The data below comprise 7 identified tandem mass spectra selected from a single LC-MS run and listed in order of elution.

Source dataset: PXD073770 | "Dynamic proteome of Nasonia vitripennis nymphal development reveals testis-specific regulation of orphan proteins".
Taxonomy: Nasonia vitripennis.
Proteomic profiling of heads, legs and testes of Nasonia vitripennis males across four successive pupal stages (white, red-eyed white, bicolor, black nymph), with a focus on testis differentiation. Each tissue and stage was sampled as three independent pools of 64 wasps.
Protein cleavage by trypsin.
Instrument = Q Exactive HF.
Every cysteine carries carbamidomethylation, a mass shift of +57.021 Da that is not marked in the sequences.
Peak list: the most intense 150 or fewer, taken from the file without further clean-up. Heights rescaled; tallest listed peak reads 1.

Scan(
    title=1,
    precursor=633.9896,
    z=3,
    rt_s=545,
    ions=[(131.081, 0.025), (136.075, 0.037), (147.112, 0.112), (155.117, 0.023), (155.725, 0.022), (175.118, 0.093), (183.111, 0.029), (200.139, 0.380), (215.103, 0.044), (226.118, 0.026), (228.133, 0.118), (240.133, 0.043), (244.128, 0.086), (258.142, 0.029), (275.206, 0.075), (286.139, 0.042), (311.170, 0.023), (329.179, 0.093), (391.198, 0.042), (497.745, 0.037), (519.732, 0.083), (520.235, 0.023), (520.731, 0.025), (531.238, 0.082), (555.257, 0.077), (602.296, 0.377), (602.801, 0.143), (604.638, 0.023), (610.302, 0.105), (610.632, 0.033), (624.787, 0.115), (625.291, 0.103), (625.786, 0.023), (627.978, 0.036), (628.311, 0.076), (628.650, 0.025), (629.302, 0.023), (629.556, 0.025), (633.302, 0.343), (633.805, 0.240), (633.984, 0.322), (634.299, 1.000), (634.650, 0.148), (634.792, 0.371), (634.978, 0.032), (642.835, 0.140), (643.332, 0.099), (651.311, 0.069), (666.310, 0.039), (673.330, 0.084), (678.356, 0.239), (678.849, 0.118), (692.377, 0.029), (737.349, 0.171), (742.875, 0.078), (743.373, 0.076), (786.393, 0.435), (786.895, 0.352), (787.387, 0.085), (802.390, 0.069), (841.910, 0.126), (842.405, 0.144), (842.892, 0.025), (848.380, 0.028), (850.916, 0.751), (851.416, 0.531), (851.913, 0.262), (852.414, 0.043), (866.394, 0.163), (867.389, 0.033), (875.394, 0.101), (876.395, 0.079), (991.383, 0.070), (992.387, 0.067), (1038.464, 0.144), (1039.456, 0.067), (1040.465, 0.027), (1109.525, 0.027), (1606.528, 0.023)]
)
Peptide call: AKESEAGQHNRPSVPHR (90%)
Error: +0.5 ppm
Protein's organism: Nasonia vitripennis
Residues whose order the peaks leave open: A1-K2, G7-R11, P12-H16
Peak identities:
175.12: y1
183.11: b2-NH3
200.14: b2
240.13: int. KE-H2O
258.14: int. KE
311.17: b3-H2O
329.18: b3
627.98: precursor-H2O+++
628.31: precursor-NH3+++
628.65: precursor-NH3+++ isotope
633.98: precursor+++
642.84: y11++
643.33: y11++ isotope
678.36: y12++
692.38: y6
737.35: b14-H2O++
742.88: y13++
743.37: y13++ isotope
786.39: y14++
786.90: y14++ isotope
841.91: y15-H2O++
842.41: y15-NH3++
850.92: y15++
851.42: y15++ isotope
851.91: y15++ 2nd isotope
852.41: y15++ 3rd isotope

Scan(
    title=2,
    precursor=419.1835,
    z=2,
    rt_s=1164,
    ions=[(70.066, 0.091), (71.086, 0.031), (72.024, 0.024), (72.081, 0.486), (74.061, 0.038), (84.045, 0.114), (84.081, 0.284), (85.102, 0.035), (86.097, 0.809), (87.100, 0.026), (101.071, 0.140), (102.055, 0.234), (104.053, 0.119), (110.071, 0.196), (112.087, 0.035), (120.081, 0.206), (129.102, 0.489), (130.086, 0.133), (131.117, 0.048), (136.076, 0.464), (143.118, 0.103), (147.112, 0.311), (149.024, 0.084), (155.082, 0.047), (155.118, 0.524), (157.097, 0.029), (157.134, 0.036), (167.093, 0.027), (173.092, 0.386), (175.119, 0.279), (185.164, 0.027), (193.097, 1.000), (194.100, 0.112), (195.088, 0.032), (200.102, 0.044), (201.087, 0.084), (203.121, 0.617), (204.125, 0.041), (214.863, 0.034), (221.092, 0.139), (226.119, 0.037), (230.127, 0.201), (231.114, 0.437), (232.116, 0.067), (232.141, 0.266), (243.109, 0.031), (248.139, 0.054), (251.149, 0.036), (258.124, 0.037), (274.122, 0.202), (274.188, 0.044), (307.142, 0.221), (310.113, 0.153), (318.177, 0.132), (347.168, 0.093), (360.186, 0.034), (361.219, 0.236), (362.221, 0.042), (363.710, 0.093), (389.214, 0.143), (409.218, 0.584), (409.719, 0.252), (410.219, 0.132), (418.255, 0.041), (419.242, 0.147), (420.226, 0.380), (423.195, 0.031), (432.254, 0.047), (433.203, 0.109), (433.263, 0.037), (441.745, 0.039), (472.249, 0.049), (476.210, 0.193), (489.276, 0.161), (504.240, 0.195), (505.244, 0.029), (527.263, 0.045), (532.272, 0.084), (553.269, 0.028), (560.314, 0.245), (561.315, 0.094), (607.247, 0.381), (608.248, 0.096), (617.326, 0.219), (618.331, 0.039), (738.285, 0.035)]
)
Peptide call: VMMEDGR (99%)
Error: +0.5 ppm
Protein's organism: Nasonia vitripennis
Residues whose order the peaks leave open: none
Peak identities:
72.08: imm(V)
84.05: imm(E-H2O)
102.06: imm(E)
104.05: imm(M)
112.09: imm(R-NH3)
175.12: y1
203.12: a2
204.13: a2 isotope
231.11: b2
232.12: b2 isotope
232.14: y2
347.17: y3
476.21: y4
607.25: y5
608.25: y5 isotope
738.29: y6

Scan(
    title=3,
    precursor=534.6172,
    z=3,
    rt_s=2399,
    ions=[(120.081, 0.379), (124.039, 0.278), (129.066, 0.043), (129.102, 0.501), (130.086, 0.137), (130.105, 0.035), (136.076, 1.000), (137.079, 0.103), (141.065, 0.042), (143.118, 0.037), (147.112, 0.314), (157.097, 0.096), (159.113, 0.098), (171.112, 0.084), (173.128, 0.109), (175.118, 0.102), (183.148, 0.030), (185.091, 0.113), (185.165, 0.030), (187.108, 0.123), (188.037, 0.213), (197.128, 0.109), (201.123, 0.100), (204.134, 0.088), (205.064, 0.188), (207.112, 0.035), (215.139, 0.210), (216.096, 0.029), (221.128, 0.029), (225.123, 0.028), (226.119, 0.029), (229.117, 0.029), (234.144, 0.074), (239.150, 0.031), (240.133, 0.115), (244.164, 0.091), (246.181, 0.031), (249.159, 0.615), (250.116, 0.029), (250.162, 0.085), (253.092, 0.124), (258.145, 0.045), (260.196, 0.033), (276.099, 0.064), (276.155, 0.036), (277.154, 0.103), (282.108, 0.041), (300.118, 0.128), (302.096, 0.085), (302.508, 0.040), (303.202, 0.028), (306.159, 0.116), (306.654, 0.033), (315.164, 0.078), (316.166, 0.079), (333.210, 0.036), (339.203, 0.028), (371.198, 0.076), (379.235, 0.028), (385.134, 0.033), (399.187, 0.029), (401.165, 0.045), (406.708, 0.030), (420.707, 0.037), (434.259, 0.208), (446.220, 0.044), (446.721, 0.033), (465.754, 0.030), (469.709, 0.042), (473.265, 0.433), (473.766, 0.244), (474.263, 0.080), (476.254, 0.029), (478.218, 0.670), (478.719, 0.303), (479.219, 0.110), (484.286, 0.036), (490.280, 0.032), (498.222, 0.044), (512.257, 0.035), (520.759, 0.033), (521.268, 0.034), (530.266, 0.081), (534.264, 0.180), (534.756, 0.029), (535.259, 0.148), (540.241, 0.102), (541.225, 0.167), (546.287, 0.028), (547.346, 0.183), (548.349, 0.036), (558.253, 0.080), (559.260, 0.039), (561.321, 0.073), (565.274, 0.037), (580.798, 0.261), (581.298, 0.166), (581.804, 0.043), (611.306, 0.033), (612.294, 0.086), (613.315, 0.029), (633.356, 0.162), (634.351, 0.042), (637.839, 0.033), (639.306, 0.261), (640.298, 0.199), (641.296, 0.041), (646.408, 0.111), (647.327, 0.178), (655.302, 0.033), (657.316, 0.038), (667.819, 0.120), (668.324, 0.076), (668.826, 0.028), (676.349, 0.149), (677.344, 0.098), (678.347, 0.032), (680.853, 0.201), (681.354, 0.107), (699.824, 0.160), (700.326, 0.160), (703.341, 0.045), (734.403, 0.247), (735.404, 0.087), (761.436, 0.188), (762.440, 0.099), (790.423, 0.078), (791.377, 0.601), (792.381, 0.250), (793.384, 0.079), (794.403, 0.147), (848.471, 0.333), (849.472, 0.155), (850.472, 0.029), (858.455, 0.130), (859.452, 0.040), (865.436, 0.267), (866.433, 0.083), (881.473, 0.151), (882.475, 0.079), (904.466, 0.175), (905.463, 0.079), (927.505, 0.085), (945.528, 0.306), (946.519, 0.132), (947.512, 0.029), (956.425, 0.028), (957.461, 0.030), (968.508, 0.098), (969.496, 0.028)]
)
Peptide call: QKDGEVPSDVITSVK (99%)
Error: -0.7 ppm
Protein's organism: Nasonia vitripennis
Residues whose order the peaks leave open: Q1-E5
Peak identities:
120.08: b2-H2O++
129.10: y1-H2O
130.09: y1-NH3
130.11: y1-H2O isotope
147.11: y1
239.15: b2-H2O
240.13: b2-NH3
246.18: y2
282.11: int. PSD-H2O
300.12: int. PSD
302.10: int. DGE
333.21: y3
399.19: int. VPSD
401.17: int. DGEV
434.26: y4
469.71: b9-H2O++
473.27: y9++
473.77: y9++ isotope
474.26: y9++ 2nd isotope
540.24: b5-H2O
541.23: b5-NH3
547.35: y5
548.35: y5 isotope
558.25: b5
559.26: b5 isotope
613.32: int. PSDVIT
639.31: b6-H2O
640.30: b6-NH3
641.30: b6-NH3 isotope
646.41: y6
657.32: b6
761.44: y7
762.44: y7 isotope
848.47: y8
849.47: y8 isotope
850.47: y8 2nd isotope
927.51: y9-H2O
945.53: y9
956.43: b9
Likely also present: VSFTGSSVVGK, charge 2, m/z 534.29; its peaks: b2 187.11, y2 204.13, y3 303.20, y7 633.36, y8 734.40, y9 881.47, y10 968.51

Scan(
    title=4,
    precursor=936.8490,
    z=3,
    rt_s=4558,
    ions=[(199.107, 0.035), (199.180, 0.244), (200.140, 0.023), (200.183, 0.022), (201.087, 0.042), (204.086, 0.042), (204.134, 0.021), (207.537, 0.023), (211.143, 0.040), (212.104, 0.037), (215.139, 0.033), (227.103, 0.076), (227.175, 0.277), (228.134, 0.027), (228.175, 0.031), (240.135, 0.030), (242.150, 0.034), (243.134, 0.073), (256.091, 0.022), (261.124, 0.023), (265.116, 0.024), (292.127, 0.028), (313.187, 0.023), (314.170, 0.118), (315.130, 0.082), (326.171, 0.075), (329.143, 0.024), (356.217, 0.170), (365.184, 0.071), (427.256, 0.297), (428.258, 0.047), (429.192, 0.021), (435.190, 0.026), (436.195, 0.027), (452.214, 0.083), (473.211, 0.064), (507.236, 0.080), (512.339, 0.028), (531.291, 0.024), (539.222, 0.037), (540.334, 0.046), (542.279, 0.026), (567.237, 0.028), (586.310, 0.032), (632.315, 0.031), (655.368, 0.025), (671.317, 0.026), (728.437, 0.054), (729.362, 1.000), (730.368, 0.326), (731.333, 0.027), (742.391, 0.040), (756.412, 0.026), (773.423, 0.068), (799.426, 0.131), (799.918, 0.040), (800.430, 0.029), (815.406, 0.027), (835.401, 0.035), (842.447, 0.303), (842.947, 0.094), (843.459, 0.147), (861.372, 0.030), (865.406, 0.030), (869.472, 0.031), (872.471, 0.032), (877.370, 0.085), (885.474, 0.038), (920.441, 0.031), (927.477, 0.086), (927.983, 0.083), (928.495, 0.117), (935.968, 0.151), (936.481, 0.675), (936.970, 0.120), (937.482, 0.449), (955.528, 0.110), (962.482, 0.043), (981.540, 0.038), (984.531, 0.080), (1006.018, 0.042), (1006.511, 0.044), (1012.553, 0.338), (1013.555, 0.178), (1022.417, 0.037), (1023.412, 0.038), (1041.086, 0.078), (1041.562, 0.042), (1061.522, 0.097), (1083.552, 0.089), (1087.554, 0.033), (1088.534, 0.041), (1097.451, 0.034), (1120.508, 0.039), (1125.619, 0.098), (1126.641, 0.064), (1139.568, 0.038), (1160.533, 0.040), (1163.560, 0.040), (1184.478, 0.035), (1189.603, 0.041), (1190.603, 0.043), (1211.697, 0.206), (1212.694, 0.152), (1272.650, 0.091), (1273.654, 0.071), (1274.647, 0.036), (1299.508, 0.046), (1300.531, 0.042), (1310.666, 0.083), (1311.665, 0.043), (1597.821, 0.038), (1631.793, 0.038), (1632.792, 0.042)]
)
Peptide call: IAVKDDKTGLGLPEVM[Oxidation]LGLLPGGGGTQR (90%)
Error: +1.3 ppm
Protein's organism: Nasonia vitripennis
Residues whose order the peaks leave open: I1-G9, L10-L12, P13-V15, G22-R28
Peak identities:
212.10: int. PGG
228.13: int. GLG
326.17: int. PEV
365.18: y8++
632.32: y7
729.36: y8
730.37: y8 isotope
742.39: y15-NH3++
799.43: y16++
842.45: y9
928.50: b9
955.53: y10
1012.55: y11
1013.56: y11 isotope
1125.62: y12
1190.60: y24-NH3++
1211.70: b12
1212.69: b12 isotope
1272.65: y13
1273.65: y13 isotope
1274.65: y13 2nd isotope
1597.82: y16

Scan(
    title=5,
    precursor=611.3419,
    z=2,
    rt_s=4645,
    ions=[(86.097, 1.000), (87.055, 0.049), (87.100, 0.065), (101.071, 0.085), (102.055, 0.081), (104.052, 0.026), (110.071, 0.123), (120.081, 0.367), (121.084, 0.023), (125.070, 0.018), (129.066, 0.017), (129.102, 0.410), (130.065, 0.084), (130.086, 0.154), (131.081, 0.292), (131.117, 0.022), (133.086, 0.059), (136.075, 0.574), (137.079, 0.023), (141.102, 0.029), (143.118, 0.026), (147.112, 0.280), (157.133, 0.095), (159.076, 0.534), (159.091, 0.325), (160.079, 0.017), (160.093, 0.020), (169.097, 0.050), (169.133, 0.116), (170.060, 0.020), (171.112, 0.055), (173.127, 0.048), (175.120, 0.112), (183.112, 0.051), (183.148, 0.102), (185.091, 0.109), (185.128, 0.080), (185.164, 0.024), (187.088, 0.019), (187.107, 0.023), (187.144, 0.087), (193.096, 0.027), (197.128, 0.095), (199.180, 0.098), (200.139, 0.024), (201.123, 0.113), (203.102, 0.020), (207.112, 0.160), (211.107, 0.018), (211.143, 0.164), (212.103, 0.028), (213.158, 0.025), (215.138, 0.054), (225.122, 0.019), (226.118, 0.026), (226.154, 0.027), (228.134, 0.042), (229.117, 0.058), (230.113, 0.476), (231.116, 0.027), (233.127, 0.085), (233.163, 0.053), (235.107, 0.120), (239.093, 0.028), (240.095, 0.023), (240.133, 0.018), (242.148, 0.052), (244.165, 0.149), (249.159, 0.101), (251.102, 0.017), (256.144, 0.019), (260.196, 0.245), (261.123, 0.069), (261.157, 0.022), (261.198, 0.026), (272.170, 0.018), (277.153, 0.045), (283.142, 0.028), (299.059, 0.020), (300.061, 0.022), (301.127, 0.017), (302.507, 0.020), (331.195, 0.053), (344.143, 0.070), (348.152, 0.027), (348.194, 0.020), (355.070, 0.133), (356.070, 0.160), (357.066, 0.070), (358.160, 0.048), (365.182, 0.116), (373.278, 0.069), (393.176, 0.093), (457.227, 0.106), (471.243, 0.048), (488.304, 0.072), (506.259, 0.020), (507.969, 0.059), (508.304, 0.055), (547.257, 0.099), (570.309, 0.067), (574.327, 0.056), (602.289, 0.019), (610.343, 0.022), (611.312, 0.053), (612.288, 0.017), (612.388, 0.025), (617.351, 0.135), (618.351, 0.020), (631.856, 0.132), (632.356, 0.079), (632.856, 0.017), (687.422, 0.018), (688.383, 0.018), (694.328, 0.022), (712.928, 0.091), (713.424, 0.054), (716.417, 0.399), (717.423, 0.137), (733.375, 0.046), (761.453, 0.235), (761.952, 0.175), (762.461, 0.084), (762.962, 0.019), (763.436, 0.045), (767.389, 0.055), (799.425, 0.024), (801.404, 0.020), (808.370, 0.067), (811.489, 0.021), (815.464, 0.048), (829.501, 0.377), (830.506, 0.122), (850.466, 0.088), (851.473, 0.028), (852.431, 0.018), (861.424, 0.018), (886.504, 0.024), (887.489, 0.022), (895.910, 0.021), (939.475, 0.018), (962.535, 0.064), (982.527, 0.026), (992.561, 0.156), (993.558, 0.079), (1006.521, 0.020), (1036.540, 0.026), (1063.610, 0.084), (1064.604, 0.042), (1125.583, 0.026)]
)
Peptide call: SAAYIVEDLIK (99%)
Error: +3.3 ppm
Protein's organism: Nasonia vitripennis
Residues whose order the peaks leave open: S1-A2
Peak identities:
86.10: imm(L/I)
87.10: imm(L/I) isotope
102.06: imm(E)
129.10: y1-H2O
130.09: y1-NH3
131.08: a2
136.08: imm(Y)
137.08: imm(Y) isotope
147.11: y1
159.08: b2
160.08: b2 isotope
185.16: int. IV-CO
201.12: int. VE-CO
207.11: int. AY-CO
211.11: int. VE-H2O
212.10: b3-H2O
213.16: int. IV
229.12: int. VE
230.11: b3
231.12: b3 isotope
235.11: int. AY
249.16: int. YI-CO
260.20: y2
261.20: y2 isotope
277.15: int. YI
344.14: int. VED
358.16: int. EDL
365.18: a4
373.28: y3
393.18: b4
457.23: int. IVED
471.24: int. EDLI
488.30: y4
506.26: b5
617.35: y5
618.35: y5 isotope
716.42: y6
717.42: y6 isotope
811.49: y7-H2O
829.50: y7
830.51: y7 isotope
992.56: y8
993.56: y8 isotope

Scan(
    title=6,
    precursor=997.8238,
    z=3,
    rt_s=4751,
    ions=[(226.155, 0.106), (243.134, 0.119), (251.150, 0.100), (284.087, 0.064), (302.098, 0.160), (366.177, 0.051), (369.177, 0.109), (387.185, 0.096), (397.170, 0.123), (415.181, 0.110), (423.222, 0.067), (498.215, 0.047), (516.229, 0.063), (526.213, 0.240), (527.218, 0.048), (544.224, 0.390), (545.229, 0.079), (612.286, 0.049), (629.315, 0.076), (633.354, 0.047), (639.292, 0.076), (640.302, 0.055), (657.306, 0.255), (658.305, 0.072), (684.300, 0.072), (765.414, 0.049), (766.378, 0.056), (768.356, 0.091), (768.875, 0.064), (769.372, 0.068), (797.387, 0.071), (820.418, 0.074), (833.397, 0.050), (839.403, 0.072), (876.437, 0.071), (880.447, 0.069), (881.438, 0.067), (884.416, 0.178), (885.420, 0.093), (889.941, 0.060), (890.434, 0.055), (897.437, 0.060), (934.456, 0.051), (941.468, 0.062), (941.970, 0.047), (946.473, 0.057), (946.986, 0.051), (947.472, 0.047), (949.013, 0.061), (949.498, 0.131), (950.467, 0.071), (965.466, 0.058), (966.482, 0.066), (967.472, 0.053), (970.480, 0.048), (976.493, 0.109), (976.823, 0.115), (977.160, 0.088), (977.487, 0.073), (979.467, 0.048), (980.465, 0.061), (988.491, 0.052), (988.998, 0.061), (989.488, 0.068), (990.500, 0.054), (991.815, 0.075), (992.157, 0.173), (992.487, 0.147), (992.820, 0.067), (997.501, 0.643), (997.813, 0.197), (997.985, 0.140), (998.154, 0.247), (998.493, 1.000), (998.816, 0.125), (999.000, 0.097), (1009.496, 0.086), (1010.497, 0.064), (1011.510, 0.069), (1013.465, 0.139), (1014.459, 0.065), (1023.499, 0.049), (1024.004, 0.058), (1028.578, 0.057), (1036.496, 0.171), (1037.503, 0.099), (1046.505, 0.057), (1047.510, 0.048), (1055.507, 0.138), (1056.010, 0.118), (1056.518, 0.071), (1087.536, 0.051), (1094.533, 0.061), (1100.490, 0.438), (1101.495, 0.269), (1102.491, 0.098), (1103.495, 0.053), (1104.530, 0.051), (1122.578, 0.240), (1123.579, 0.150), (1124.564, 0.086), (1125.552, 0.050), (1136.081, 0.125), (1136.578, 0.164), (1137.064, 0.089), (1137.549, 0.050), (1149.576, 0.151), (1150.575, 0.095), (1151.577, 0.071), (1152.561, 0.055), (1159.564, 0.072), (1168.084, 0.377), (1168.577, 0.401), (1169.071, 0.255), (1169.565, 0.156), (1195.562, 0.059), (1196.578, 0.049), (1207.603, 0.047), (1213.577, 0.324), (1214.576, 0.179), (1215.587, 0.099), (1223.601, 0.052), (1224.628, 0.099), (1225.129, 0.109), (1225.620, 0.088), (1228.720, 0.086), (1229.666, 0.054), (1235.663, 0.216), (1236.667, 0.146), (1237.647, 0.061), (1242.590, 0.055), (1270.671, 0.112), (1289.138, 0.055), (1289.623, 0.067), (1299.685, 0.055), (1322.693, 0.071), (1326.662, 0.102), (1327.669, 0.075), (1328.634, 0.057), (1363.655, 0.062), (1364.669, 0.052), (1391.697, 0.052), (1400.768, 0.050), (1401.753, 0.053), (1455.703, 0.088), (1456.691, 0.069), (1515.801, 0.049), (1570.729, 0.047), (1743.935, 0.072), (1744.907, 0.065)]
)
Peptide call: EGDLEIPKPDKAQDELLSESLNM[Oxidation]FEK (99%)
Error: +2.2 ppm
Residues whose order the peaks leave open: E1-D3, P7-K8, P9-D10, K11-Q13, N22-M23, F24-K26
Peak identities:
226.16: int. PK
243.13: int. LE
284.09: b3-H2O
302.10: b3
387.19: a4
397.17: b4-H2O
415.18: b4
423.22: y3
516.23: a5
526.21: b5-H2O
527.22: b5-H2O isotope
544.22: b5
545.23: b5 isotope
629.32: a6
639.29: b6-H2O
657.31: b6
658.31: b6 isotope
684.30: y5
768.88: b14++
769.37: b14++ isotope
797.39: y6
820.42: y7-CH4SO
833.40: b15++
884.42: y7
885.42: y7 isotope
889.94: b16++
997.81: precursor+++
998.15: precursor+++ isotope
1013.47: y8
1014.46: y8 isotope
1023.50: y18-CH4SO++
1024.00: y18-CH4SO++ isotope
1036.50: y9-CH4SO
1037.50: y9-CH4SO isotope
1046.51: y18-H2O++
1055.51: y18++
1056.01: y18++ isotope
1056.52: y18++ 2nd isotope
1094.53: b10
1100.49: y9
1101.50: y9 isotope
1102.49: y9 2nd isotope
1103.50: y9 3rd isotope
1136.08: y20-CH4SO++
1136.58: y20-CH4SO++ isotope
1149.58: y10-CH4SO
1150.58: y10-CH4SO isotope
1151.58: y10-CH4SO 2nd isotope
1159.56: y20-NH3++
1168.08: y20++
1168.58: y20++ isotope
1169.07: y20++ 2nd isotope
1169.57: y20++ 3rd isotope
1195.56: y10-H2O
1213.58: y10
1214.58: y10 isotope
1215.59: y10 2nd isotope
1224.63: y21++
1225.13: y21++ isotope
1289.14: y22++
1326.66: y11
1327.67: y11 isotope
1391.70: y12-CH4SO
1455.70: y12
1570.73: y13

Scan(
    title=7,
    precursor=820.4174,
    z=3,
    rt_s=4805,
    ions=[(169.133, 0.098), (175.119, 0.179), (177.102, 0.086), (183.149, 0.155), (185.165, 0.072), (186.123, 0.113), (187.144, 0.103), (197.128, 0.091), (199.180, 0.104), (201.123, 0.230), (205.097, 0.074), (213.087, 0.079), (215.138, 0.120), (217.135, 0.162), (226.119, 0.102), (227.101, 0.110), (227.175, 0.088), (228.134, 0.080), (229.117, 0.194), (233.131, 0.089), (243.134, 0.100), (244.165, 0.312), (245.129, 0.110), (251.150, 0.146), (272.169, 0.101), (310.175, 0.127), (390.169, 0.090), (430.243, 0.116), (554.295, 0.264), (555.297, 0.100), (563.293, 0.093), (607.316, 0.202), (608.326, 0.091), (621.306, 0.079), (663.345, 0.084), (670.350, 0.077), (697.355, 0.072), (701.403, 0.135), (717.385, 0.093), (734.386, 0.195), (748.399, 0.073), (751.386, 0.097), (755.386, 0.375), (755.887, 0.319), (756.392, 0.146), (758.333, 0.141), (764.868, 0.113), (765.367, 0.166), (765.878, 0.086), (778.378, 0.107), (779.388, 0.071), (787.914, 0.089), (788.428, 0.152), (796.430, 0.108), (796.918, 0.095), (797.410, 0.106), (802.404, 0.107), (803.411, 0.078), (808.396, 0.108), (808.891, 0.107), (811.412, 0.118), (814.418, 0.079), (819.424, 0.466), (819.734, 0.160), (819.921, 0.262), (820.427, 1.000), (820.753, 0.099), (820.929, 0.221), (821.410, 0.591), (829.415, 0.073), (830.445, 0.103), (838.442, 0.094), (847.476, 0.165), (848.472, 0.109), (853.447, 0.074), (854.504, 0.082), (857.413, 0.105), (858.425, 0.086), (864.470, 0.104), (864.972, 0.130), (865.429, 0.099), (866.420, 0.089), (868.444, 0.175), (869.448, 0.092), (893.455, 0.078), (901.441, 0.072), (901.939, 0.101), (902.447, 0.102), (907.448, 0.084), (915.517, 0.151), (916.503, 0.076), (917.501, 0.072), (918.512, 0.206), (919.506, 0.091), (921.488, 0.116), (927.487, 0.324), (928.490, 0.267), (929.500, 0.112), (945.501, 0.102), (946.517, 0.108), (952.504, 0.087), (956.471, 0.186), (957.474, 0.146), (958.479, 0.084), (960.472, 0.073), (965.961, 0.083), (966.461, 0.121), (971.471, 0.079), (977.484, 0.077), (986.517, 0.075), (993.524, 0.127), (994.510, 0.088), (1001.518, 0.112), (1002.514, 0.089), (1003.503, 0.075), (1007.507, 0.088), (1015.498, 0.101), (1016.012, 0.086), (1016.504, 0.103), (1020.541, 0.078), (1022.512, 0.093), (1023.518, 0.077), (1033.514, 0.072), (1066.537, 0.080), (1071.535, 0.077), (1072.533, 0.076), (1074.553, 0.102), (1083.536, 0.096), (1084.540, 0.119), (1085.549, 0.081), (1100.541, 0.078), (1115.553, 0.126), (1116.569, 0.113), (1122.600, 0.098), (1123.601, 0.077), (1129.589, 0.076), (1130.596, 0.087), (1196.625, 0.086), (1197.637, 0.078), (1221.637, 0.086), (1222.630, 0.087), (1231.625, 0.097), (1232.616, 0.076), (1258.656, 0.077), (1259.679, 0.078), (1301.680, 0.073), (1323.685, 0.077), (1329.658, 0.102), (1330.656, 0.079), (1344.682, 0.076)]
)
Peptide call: DLVQNHLTYFIYNHTAVWPK (90%)
Error: -5.3 ppm
Protein's organism: Nasonia vitripennis
Residues whose order the peaks leave open: D1-L2, Q4-N5, H6-T8, T15-A16, P19-K20
Peak identities:
201.12: a2
229.12: b2
244.17: y2
310.18: b3-H2O
430.24: y3
701.40: y6
802.40: b13-H2O++
811.41: b13++
814.42: precursor-H2O+++
838.44: y7
868.44: y14-NH3++
921.49: b8
945.50: y15++
952.50: y8
965.96: b16++
966.46: b16++ isotope
993.52: y16-H2O++
1015.50: b17++
1066.54: y17++
1084.54: b9
1085.55: b9 isotope
1115.55: y9
1231.63: b10
1344.68: b11